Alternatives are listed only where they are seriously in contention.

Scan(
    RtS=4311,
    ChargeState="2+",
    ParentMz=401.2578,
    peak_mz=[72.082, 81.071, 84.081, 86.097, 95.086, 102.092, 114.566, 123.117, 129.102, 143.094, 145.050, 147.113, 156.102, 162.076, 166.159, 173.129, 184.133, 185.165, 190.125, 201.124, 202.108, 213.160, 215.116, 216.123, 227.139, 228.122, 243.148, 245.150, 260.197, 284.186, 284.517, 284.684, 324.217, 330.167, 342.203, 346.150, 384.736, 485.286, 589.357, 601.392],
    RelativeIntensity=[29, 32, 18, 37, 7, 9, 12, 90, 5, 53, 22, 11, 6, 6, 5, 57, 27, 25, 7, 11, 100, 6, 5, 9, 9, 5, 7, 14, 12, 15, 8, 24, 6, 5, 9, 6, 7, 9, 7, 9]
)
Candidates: unassigned
Precursor neutral mass: 800.501 Da

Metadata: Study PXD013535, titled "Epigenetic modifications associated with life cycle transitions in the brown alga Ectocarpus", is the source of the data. The sample analysed here came from Ectocarpus siliculosus. Sample conditions: strain: Ec32; material: histones from isolated nuclei; extract: acid-extracted histones, SDS-PAGE gel band, protease digest. The protein sample was treated with trypsin for digestion. How were the spectra acquired? On Q Exactive HF-X, using HCD.